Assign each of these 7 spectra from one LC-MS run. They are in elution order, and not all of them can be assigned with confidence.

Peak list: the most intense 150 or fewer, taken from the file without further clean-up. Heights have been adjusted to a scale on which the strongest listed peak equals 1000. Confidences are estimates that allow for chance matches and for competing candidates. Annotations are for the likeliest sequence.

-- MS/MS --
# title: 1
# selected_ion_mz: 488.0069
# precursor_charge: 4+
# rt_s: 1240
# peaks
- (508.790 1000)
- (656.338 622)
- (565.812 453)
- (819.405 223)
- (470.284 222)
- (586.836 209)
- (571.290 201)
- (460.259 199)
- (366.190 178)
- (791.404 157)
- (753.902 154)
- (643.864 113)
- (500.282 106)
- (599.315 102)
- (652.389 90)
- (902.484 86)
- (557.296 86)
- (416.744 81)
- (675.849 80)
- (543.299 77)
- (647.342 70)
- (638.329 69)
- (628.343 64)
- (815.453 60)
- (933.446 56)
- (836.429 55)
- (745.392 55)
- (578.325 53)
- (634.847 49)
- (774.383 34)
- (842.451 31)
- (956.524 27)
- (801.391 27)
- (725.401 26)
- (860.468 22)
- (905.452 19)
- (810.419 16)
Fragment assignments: y7++ 416.744, y8++ +S 460.259, y9++ +P 508.790, y10++ +N 565.812, y11++ +Y 647.342, y12++ +G 675.849, b5 599.315, b6 +G 656.338, b7 +Y 819.405, b8 +N 933.446, y6-NH3 652.389, y7-NH3 815.453, y8-NH3 902.484, y9-NH3++ 500.282, y10-NH3++ 557.296, b6-H2O 638.329, b7-H2O 801.391, b14-NH3++ 774.383, a6 628.343, a7 791.404, a8 905.452
Best hit: RVVDEGYNPSYGARPLR
P(correct): 90%
Lower-ranked matches: nothing close
Measured neutral mass: 1947.998 Da

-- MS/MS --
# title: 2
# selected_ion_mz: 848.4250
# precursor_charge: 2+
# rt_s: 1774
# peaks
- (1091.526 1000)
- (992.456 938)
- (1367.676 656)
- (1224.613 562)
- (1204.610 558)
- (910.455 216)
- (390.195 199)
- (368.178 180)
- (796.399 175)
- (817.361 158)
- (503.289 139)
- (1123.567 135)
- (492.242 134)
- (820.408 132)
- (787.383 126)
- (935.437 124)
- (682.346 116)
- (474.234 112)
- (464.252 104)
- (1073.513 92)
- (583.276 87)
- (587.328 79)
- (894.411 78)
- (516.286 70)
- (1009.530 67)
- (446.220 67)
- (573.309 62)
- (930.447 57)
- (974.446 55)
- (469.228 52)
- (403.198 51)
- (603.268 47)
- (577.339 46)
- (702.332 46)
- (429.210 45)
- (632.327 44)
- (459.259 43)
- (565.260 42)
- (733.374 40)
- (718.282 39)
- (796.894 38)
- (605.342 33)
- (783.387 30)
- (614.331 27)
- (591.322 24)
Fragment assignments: y4 503.289, y5 +E 632.327, y6 +T 733.374, y7 +S 820.408, y8 +D 935.437, y9 +G 992.456, y10 +V 1091.526, y11 +I 1204.610, y12 +Y 1367.676, b5 492.242, y9-H2O 974.446, y10-H2O 1073.513, b5-H2O 474.234, a5 464.252
Best hit: GASIYIVGDSTEIN[Deamidated]QK
P(correct): 85%
Lower-ranked matches: GASIYIVGDSTEINQ[Deamidated]K - 15%
The site of the modification is ambiguous.
Measured neutral mass: 1694.835 Da

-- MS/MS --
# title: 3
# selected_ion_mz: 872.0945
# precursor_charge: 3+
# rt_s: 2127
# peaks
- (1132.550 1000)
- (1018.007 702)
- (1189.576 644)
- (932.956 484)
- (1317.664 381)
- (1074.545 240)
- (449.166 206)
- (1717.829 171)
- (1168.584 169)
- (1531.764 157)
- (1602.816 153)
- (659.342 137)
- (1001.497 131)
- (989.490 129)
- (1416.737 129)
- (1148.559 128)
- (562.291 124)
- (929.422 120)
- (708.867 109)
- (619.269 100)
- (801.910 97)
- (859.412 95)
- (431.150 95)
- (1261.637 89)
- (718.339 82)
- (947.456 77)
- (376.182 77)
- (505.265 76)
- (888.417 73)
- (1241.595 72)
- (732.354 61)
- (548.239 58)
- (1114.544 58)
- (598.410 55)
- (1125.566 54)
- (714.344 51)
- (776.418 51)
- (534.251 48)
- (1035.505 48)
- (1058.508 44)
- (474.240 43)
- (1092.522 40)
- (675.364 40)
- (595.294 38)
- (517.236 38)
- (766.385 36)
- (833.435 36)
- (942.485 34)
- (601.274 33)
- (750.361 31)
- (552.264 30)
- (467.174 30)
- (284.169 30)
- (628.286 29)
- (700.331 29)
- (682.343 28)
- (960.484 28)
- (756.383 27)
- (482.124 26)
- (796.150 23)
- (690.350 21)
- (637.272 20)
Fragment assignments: y3 +D[Carbamidomethyl]GK 376.182, y5 +SV 562.291, y6 +L 675.364, y8 +SA 833.435, y11 +SGD 1092.522, y12 +P 1189.576, y12++ 595.294, y13 +K 1317.664, y13++ 659.342, y14 +V 1416.737, y14++ 708.867, y15 +D 1531.764, y15++ 766.385, y16 +A 1602.816, y16++ 801.910, y17 +D 1717.829, y17++ 859.412, y18++ +F 932.956, y19++ +I 989.490, y20++ +G 1018.007, y21++ +L 1074.545, y23++ +ST 1168.584, b4 467.174, b6 +LG 637.272, b7 +I 750.361, b4-H2O 449.166, b6-H2O 619.269, b7-H2O 732.354
Best hit: YDSTLGIFDADVKPSGDSALSVD[Carbamidomethyl]GK
P(correct): 40%
Lower-ranked matches: YDSTLGIFDADVK[Carbamidomethyl]PSGDSALSVDGK - 15%; YDSTLGIFDADVKPSGDSALSVDGK[Carbamidomethyl] - 15%; none of these - 30%
The site of the modification is ambiguous.
Measured neutral mass: 2613.262 Da

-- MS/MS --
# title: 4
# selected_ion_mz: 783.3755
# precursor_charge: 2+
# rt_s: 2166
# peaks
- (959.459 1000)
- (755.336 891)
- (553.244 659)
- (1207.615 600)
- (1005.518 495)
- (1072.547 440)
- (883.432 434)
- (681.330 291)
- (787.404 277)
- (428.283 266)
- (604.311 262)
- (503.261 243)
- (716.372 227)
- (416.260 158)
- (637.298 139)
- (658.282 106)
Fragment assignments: y6 658.282, y7 +P 755.336, y8 +K 883.432, y11 +PNI 1207.615, y11++ 604.311, b9 1005.518, b9++ 503.261, int PPGWD 553.244
Best hit: GDWPNIKPPGWDPS
P(correct): 90%
Lower-ranked matches: nothing close
Measured neutral mass: 1564.736 Da

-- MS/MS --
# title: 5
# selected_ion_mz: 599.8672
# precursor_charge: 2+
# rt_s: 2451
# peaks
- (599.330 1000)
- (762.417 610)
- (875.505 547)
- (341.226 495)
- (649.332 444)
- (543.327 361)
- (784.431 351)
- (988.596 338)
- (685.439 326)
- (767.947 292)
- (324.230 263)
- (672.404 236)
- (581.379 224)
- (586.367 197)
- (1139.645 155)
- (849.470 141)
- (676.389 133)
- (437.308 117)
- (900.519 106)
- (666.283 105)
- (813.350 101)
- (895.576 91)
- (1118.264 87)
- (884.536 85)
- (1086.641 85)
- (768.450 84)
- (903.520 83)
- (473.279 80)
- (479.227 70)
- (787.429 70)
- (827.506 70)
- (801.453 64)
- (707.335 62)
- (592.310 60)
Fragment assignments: y4 479.227, y5 +I 592.310, y6 +G 649.332, y7 +L 762.417, y8 +I 875.505, y9 +L 988.596, y10++ +P 543.327, b3 +IPL 324.230, b4 +I 437.308
Best hit: IPLILGIW[Dioxidation]GGK
P(correct): 85%
Lower-ranked matches: none of these - 15%
Measured neutral mass: 1197.720 Da

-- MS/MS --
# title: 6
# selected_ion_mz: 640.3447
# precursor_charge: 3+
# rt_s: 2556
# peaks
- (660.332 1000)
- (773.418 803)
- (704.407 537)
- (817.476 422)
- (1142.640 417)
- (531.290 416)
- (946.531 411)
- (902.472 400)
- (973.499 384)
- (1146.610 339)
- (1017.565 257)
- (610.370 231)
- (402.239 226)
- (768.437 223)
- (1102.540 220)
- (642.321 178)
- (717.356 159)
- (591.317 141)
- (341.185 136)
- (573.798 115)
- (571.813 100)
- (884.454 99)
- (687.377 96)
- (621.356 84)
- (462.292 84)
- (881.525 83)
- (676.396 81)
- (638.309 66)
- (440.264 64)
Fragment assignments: y4 531.290, y5 +E 660.332, y6 +I 773.418, y7 +E 902.472, y8 +A 973.499, y9 +E 1102.540, b4 591.317, b5 +L 704.407, b6 +L 817.476, b7 +E 946.531, b8 +A 1017.565, b9 +E 1146.610, y5-H2O 642.321, y7-H2O 884.454, b5-NH3 687.377
Best hit: K[Carbamidomethyl]YIELLEAEIEELNR
P(correct): 45%
Lower-ranked matches: KYIE[Carbamidomethyl]LLEAEIEELNR - 15%; [Carbamidomethyl]-KYIELLEAEIEELNR - 5%; none of these - 35%
The site of the modification is ambiguous.
Measured neutral mass: 1918.012 Da

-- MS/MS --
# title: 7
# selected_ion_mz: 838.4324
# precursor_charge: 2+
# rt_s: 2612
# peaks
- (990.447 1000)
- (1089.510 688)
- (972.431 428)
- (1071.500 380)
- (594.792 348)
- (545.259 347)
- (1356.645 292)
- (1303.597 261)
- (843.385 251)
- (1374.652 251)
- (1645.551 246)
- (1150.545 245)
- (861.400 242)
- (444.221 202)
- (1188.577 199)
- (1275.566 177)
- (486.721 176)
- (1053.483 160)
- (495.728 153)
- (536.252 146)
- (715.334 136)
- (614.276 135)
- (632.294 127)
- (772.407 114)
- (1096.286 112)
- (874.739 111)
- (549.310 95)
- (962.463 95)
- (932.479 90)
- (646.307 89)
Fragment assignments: b7 632.294, b9 +TQ 861.400, b10 +E 990.447, b11 +V 1089.510, b12 +V 1188.577, b13 +D 1303.597, b14 +A 1374.652, b7-H2O 614.276, b8-H2O 715.334, b9-H2O 843.385, b10-H2O 972.431, b11-H2O 1071.500, b14-H2O 1356.645
Best hit: DLGGTSTTQEVVDAVIA
P(correct): 85%
Lower-ranked matches: none of these - 15%
Measured neutral mass: 1674.850 Da

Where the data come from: Source species: Arabidopsis thaliana. The sample: material: rosette leaf, StrepTactin affinity eluate. The digestion used trypsin. Instrument = Q Exactive.